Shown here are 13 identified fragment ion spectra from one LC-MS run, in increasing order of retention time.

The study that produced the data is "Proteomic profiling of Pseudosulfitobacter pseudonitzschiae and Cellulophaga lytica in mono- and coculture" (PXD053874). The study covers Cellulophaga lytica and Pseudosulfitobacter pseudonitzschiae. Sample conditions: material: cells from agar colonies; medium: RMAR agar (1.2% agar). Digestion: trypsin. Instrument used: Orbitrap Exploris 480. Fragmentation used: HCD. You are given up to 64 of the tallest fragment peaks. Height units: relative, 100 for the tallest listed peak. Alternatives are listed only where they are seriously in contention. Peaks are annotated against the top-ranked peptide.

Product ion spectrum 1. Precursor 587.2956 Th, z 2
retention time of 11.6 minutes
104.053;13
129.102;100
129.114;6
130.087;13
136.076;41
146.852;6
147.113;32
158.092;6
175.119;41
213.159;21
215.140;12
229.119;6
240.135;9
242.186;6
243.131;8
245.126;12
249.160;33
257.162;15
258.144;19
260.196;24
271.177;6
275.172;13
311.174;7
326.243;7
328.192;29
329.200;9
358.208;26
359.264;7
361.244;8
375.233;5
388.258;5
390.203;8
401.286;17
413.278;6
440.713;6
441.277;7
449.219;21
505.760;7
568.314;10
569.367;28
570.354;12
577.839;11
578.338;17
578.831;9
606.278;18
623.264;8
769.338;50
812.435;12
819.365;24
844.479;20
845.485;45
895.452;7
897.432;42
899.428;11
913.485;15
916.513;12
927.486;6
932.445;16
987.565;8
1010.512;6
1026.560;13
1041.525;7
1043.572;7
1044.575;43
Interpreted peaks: y1-H2O+ = 129.10; y1-NH3+ = 130.09; imm(Y) = 136.08; y1+ = 147.11; a2+ = 249.16; y2-NH3+ = 258.14; y2+ = 275.17; y3+ = 390.20; y7-NH3++ = 440.71; y7++ = 449.22; y8++ = 505.76; b4+ = 568.31; y5+ = 606.28; y6+ = 769.34; y7+ = 897.43; b7+ = 899.43; y8+ = 1010.51
Plausible peptides:
  YLKYTDDQK | 99%
Theoretical neutral mass: 1172.5714 Da | Intensity explained: 40% | Bonds covered: 7 of 8 | Taxon: Cellulophaga lytica | Observed mass: 1172.577 Da
Probably mixed in: KGAAPVTADTIK (2+), giving b3+ = 257.16; y2+ = 260.20; y3+ = 361.24; y8+ = 844.48; y11+ = 1043.57

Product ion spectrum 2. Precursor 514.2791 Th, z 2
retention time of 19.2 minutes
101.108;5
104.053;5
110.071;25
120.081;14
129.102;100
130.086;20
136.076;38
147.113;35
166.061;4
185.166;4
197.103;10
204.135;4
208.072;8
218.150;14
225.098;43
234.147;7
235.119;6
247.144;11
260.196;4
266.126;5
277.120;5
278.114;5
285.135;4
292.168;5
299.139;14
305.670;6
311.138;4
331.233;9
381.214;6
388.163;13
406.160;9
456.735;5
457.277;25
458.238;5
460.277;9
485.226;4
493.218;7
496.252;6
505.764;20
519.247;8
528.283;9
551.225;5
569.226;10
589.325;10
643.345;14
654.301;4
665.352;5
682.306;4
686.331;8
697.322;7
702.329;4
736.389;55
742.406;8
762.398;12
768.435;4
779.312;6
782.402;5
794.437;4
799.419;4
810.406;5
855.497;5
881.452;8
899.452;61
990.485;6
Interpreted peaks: a1+ = 101.11; imm(F) = 120.08; y1-H2O+ = 129.10; y1-NH3+ = 130.09; imm(Y) = 136.08; y1+ = 147.11; y2+ = 218.15; b2+ = 292.17; y3+ = 331.23; int. FEE = 406.16; y4+ = 460.28; parent-NH3++ = 505.76; int. FEEL = 519.25; int. YFEE = 569.23; y5+ = 589.33; b5+ = 697.32; y6+ = 736.39; b6+ = 810.41; b7+ = 881.45; y7+ = 899.45
Plausible peptides:
  KYFEELAK | 99%
Theoretical neutral mass: 1026.5386 Da | Intensity explained: 56% | Bonds covered: 7 of 7 | Taxon: Cellulophaga lytica | Observed mass: 1026.544 Da

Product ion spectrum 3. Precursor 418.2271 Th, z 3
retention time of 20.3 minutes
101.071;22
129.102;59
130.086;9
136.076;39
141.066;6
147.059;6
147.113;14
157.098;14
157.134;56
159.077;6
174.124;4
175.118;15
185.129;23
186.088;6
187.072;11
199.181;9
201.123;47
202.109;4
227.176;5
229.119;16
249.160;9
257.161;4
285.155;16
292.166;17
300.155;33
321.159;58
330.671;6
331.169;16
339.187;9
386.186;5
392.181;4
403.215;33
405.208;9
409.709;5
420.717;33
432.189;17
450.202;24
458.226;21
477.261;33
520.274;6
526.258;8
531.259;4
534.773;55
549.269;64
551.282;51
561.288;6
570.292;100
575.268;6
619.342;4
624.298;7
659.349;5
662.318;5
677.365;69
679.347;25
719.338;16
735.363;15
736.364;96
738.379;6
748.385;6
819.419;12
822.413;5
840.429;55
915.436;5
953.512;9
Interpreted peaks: y1-H2O+ = 129.10; y1-NH3+ = 130.09; imm(Y) = 136.08; y1+ = 147.11; a2+ = 157.13; int. AD-CO = 159.08; b2+ = 185.13; int. AD = 187.07; int. DL-CO = 201.12; int. DL = 229.12; int. YK = 292.17; b3+ = 300.16; y2+ = 321.16; y5-NH3++ = 330.67; y5++ = 339.19; int. DLY = 392.18; y6++ = 420.72; y3-H2O+ = 432.19; y3+ = 450.20; y7++ = 477.26; int. DLYK = 520.27; y8-NH3++ = 526.26; y4-H2O+ = 531.26; y8++ = 534.77; y4+ = 549.27; y9-H2O++ = 561.29; y9++ = 570.29; y5-H2O+ = 659.35; y5+ = 677.37; y6-H2O+ = 822.41; y6+ = 840.43; y7+ = 953.51
Plausible peptides:
  LADLYKVEC[+71.0371]K | 90%
Taxon: Cellulophaga lytica | Observed mass: 1251.659 Da

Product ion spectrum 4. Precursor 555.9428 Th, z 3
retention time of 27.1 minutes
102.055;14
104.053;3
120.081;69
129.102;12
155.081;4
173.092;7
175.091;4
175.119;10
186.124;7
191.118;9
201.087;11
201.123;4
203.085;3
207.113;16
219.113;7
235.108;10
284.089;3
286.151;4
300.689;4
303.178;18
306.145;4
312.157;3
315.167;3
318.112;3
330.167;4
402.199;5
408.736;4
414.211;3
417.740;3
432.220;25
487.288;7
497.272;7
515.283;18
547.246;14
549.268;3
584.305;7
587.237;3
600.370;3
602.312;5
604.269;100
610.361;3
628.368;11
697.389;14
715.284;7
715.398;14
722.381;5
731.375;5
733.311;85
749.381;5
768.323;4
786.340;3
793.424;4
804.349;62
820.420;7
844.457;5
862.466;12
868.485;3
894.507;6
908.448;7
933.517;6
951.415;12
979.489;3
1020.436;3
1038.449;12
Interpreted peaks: imm(E) = 102.06; imm(F) = 120.08; int. AE-CO = 173.09; y1+ = 175.12; b2+ = 186.12; int. FA-CO = 191.12; int. AE = 201.09; int. SI = 201.12; int. SF-CO = 207.11; int. FA = 219.11; int. SF = 235.11; y2-NH3+ = 286.15; y2+ = 303.18; int. SFA = 306.15; int. ESI-H2O = 312.16; b3+ = 315.17; int. ESI = 330.17; b4+ = 402.20; y3-H2O+ = 414.21; y3+ = 432.22; a5+ = 487.29; b5-H2O+ = 497.27; b5+ = 515.28; y4+ = 547.25; y5-NH3+ = 587.24; a6+ = 600.37; y5+ = 604.27; b6-H2O+ = 610.36; b6+ = 628.37; b7-H2O+ = 697.39; b7+ = 715.40; y6+ = 733.31; y7-H2O+ = 786.34; y7+ = 804.35; b8-H2O+ = 844.46; b8+ = 862.47; y8+ = 951.42; y9-H2O+ = 1020.44; y9+ = 1038.45
Plausible peptides:
  GKESIISFAEGDEQR | 99%
Theoretical neutral mass: 1664.8006 Da | Intensity explained: 84% | Bonds covered: 13 of 14 | Taxon: Cellulophaga lytica | Observed mass: 1664.807 Da

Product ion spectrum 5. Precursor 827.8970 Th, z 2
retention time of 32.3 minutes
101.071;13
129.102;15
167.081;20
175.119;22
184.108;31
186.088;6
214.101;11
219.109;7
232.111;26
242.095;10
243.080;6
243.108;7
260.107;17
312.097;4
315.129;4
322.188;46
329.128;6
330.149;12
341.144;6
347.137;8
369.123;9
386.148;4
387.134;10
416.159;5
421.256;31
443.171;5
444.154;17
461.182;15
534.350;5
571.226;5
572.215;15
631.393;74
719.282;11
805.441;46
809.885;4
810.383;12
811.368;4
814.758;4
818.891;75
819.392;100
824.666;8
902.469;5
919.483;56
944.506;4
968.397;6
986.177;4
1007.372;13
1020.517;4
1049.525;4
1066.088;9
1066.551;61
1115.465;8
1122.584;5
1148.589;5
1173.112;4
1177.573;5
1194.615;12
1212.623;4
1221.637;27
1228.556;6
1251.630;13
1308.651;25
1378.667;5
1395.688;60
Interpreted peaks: a1+ = 101.07; y1+ = 175.12; int. GQ = 186.09; a2+ = 232.11; b2-H2O+ = 242.10; b2-NH3+ = 243.08; int. GGQ = 243.11; b2+ = 260.11; y2+ = 322.19; b3-H2O+ = 329.13; b3+ = 347.14; b4-H2O+ = 386.15; b4-NH3+ = 387.13; y3+ = 421.26; b5-H2O+ = 443.17; b5-NH3+ = 444.15; b5+ = 461.18; b6-H2O+ = 571.23; b6-NH3+ = 572.22; y5+ = 631.39; b7-NH3+ = 719.28; y6+ = 805.44; parent-H2O++ = 818.89; parent-H2O++ M+1 = 819.39; y7+ = 919.48; b9-NH3+ = 1007.37; y8-NH3+ = 1049.53; y8+ = 1066.55; y9-NH3+ = 1177.57; y9+ = 1194.62; y10+ = 1251.63; y11+ = 1308.65; y12-NH3+ = 1378.67; y12+ = 1395.69
Plausible peptides:
  QMSGGQFNC[+71.0371]PIVFR | 90%
Taxon: Cellulophaga lytica | Observed mass: 1653.779 Da

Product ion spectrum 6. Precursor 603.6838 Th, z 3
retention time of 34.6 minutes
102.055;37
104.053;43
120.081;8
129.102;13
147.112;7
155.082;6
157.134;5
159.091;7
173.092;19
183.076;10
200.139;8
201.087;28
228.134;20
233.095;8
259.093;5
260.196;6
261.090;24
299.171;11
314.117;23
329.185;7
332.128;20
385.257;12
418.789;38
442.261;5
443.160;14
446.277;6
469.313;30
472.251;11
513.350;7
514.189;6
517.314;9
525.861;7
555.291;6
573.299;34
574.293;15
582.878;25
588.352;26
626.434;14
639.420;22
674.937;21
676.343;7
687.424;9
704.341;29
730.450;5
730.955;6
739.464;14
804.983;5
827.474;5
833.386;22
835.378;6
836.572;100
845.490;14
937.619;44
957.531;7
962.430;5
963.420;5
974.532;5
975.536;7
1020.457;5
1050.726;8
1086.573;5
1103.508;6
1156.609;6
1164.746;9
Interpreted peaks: a1+ = 102.06; imm(M) = 104.05; a2+ = 173.09; b2-H2O+ = 183.08; int. LN-CO = 200.14; b2+ = 201.09; int. LN = 228.13; int. ME-CO = 233.10; int. ME = 261.09; int. ALN = 299.17; b3-H2O+ = 314.12; int. NIT = 329.19; b3+ = 332.13; y3+ = 385.26; y7++ = 418.79; b4-H2O+ = 443.16; y8++ = 469.31; y4+ = 513.35; y9++ = 525.86; y10++ = 582.88; y5+ = 626.43; y11++ = 639.42; y12++ = 674.94; y13-H2O++ = 730.45; y13-H2O++ M+1 = 730.96; y13++ = 739.46; y14++ = 804.98; y7+ = 836.57; y8+ = 937.62; y10+ = 1164.75
Plausible peptides:
  EAMEALNITPIIKPIR | 99%
Theoretical neutral mass: 1808.0230 Da | Intensity explained: 66% | Bonds covered: 11 of 15 | Taxon: Cellulophaga lytica | Observed mass: 1808.030 Da

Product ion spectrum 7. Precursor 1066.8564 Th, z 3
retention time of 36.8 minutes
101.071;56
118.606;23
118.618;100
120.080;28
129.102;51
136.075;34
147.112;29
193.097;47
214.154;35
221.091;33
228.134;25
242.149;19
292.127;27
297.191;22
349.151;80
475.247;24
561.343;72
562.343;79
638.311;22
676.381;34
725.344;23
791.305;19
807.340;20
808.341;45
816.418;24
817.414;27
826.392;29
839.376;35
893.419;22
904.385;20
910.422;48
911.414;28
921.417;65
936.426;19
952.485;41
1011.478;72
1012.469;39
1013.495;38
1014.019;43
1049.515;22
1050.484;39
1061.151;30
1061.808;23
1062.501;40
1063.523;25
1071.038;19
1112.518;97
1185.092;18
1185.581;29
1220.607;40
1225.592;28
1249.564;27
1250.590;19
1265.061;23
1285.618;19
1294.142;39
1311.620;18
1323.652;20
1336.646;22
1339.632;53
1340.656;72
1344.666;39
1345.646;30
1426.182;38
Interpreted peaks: imm(Q) = 101.07; imm(F) = 120.08; y1-H2O+ = 129.10; imm(Y) = 136.08; y1+ = 147.11; a2+ = 193.10; b2+ = 221.09; int. PAK = 297.19; b3+ = 349.15; y4+ = 475.25; y5+ = 638.31; y6+ = 725.34; y7+ = 839.38; y8+ = 910.42; y9+ = 1011.48; y10+ = 1112.52; y11+ = 1225.59; y12+ = 1339.63
Plausible peptides:
  GYQYTFADINPAKYNINLTTANSYQEAK | 90%
Theoretical neutral mass: 3197.5306 Da | Intensity explained: 34% | Bonds covered: 12 of 27 | Taxon: Cellulophaga lytica | Observed mass: 3197.547 Da

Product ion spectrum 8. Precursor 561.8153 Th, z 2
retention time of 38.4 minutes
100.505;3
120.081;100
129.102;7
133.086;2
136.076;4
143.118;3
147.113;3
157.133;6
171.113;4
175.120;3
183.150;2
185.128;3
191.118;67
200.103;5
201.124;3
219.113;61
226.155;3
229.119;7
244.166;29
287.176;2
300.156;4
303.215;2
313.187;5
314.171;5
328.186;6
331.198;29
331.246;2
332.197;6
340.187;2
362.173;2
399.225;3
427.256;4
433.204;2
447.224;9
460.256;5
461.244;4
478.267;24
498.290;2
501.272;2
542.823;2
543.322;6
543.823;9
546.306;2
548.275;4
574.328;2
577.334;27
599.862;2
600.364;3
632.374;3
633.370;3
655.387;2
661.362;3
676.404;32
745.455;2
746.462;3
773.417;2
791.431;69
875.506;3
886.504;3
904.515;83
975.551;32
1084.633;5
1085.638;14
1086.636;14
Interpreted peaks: imm(F) = 120.08; y1-H2O+ = 129.10; y1+ = 147.11; int. AL-CO = 157.13; int. AL = 185.13; a2+ = 191.12; int. LD-CO = 201.12; b2+ = 219.11; y2-H2O+ = 226.16; int. LD = 229.12; y2+ = 244.17; int. ALD = 300.16; y3-H2O+ = 313.19; y3-NH3+ = 314.17; int. LDV = 328.19; y3+ = 331.20; b3+ = 332.20; int. ALDV = 399.23; int. LDVV = 427.26; b4+ = 447.22; y4-H2O+ = 460.26; y4-NH3+ = 461.24; y4+ = 478.27; y5+ = 577.33; y6+ = 676.40; y7-H2O+ = 773.42; y7+ = 791.43; y8-H2O+ = 886.50; y8+ = 904.52; y9+ = 975.55
Plausible peptides:
  FALDVVFSPK | 99%
Theoretical neutral mass: 1121.6121 Da | Intensity explained: 84% | Bonds covered: 9 of 9 | Taxon: Cellulophaga lytica | Observed mass: 1121.616 Da

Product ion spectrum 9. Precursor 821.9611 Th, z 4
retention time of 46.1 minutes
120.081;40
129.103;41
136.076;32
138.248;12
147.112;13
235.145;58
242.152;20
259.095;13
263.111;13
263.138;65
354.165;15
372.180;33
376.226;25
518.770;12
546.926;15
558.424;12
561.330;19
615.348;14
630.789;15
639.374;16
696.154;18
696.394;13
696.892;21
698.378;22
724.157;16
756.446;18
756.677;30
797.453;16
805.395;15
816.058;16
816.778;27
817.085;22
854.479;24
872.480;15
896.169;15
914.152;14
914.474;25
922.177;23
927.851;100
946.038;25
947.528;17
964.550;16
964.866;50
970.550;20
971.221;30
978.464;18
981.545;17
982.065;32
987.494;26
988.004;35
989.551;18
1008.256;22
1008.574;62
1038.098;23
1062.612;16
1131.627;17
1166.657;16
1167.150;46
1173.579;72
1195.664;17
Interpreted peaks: y1-H2O+ = 129.10; imm(Y) = 136.08; y1+ = 147.11; a2+ = 235.15; int. IAG = 242.15; b2+ = 263.14; b3+ = 376.23; b10-H2O++ = 518.77; y5+ = 561.33; y6+ = 698.38; y7+ = 797.45; y8+ = 854.48; y29+++ = 927.85; y19++ = 946.04; y30+++ = 970.55; y20++ = 981.55; y21++ = 1038.10; b24++ = 1166.66
Plausible peptides:
  VYIQPASHGTGVIAGGALRAVLEAVGVHDVLSK | 90%
Theoretical neutral mass: 3283.8041 Da | Intensity explained: 36% | Bonds covered: 12 of 32 | Taxon: Cellulophaga lytica | Observed mass: 3283.815 Da

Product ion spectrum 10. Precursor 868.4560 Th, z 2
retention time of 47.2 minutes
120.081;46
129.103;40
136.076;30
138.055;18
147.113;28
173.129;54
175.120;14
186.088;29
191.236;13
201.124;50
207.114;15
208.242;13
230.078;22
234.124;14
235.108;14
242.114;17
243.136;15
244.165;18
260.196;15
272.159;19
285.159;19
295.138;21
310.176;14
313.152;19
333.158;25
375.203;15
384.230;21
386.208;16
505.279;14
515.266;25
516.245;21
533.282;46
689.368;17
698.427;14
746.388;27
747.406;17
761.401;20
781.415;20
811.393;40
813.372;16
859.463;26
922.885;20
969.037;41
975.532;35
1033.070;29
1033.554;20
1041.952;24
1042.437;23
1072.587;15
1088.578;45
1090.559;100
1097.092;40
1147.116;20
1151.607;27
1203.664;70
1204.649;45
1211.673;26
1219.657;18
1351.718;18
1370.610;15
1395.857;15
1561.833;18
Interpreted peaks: imm(F) = 120.08; y1-H2O+ = 129.10; y1+ = 147.11; a2+ = 173.13; b2+ = 201.12; a3+ = 244.17; y2+ = 260.20; b3+ = 272.16; int. ANF = 333.16; int. NFI = 375.20; b4+ = 386.21; a5+ = 505.28; b5-H2O+ = 515.27; b5-NH3+ = 516.25; b5+ = 533.28; y7+ = 761.40; parent-H2O++ = 859.46; b9+ = 975.53; y10+ = 1090.56; y11+ = 1203.66
Plausible peptides:
  SIANFIDTLEVSDAIK | 90%
Theoretical neutral mass: 1734.9040 Da | Intensity explained: 43% | Bonds covered: 8 of 15 | Taxon: Cellulophaga lytica | Observed mass: 1734.897 Da

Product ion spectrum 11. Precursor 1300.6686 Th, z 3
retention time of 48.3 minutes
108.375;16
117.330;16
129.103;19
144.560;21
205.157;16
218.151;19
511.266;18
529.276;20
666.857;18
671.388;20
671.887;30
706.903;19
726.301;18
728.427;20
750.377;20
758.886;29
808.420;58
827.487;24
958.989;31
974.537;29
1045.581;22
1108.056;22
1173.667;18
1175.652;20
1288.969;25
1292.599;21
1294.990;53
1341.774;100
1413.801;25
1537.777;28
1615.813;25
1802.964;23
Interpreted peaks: y1-H2O+ = 129.10; y2+ = 218.15; b6-H2O+ = 511.27; b6+ = 529.28; y12++ = 671.39; y12++ M+1 = 671.89; y13++ = 706.90; b8+ = 728.43; b16-NH3++ = 750.38; b16++ = 758.89; b17++ = 808.42; b9+ = 827.49; b20-H2O++ = 958.99; b10+ = 974.54; b11+ = 1045.58; y10+ = 1173.67; parent-NH3+++ = 1294.99; y12+ = 1341.77; b17+ = 1615.81; y17+ = 1802.96
Plausible peptides:
  GIGMGIAKVFADNGANVAFTYSSSEAPALELEKELTAK | 90%
Theoretical neutral mass: 3898.9663 Da | Intensity explained: 71% | Bonds covered: 12 of 37 | Taxon: Cellulophaga lytica | Observed mass: 3898.984 Da

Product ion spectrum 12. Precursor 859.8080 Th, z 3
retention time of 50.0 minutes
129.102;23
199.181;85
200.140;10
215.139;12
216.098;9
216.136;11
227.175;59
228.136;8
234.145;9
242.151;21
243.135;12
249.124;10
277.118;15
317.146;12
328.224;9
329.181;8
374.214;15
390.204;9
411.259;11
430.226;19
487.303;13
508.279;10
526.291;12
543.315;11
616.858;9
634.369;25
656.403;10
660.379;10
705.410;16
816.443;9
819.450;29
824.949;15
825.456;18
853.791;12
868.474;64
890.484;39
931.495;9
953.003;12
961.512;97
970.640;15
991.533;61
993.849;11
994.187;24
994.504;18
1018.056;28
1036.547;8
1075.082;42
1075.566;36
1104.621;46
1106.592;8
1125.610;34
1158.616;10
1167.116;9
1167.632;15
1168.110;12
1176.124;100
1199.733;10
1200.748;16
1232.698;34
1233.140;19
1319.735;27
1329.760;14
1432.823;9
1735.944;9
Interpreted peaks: a2+ = 199.18; int. NL-CO = 200.14; int. LT = 215.14; int. TN = 216.10; int. SK = 216.14; b2+ = 227.18; int. NL = 228.14; int. EL = 243.14; int. TTN = 317.15; b3+ = 328.22; int. TNL = 329.18; y3+ = 374.21; b4-H2O+ = 411.26; y4+ = 487.30; b5-NH3+ = 526.29; b5+ = 543.32; y11++ = 616.86; y5+ = 634.37; b6+ = 656.40; y12++ = 660.38; y6+ = 705.41; y15-NH3++ = 816.44; y7+ = 819.45; y15++ = 824.95; b7-NH3+ = 825.46; parent-H2O+++ = 853.79; y16++ = 868.47; y8+ = 890.48; y17-NH3++ = 953.00; y17++ = 961.51; y9+ = 991.53; y18++ = 1018.06; y19++ = 1075.08; y10+ = 1104.62; y20++ = 1125.61; y21-H2O++ = 1167.12; y21++ = 1176.12; y11+ = 1232.70; y12+ = 1319.74; y13+ = 1432.82; y16+ = 1735.94
Plausible peptides:
  ILTTNLWSSELSKLTANAFLAQR | 99%
Theoretical neutral mass: 2576.3962 Da | Intensity explained: 76% | Bonds covered: 18 of 22 | Taxon: Cellulophaga lytica | Observed mass: 2576.402 Da

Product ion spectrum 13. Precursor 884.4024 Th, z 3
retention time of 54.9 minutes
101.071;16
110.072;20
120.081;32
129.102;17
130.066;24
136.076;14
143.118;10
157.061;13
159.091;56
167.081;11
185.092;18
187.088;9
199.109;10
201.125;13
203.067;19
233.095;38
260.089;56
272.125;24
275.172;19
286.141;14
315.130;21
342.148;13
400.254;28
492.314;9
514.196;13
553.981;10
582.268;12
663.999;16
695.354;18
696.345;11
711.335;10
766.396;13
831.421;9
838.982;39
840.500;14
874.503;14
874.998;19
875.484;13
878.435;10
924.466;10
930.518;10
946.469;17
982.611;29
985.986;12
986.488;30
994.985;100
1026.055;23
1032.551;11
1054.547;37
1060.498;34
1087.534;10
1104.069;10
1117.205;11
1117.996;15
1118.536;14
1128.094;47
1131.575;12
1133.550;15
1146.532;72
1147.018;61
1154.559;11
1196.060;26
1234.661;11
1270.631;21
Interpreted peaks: imm(H) = 110.07; imm(F) = 120.08; y1-H2O+ = 129.10; y4-NH3++ = 187.09; y2-NH3+ = 201.13; a2+ = 233.10; int. SDG = 260.09; int. VGD = 272.13; y3+ = 275.17; b3-H2O+ = 342.15; b5-H2O+ = 514.20; y7+ = 711.34; y14++ = 831.42; y16++ = 946.47; y17-H2O++ = 985.99; y9+ = 986.49; y17++ = 994.99; y18++ = 1060.50; y19++ = 1118.00; y10+ = 1133.55; y20++ = 1146.53; y21++ = 1196.06; y11+ = 1270.63
Plausible peptides:
  EMVGDMPTEMFLHFFKSFSDGAK | 99%
Theoretical neutral mass: 2650.1906 Da | Intensity explained: 45% | Bonds covered: 12 of 22 | Taxon: Cellulophaga lytica | Observed mass: 2650.185 Da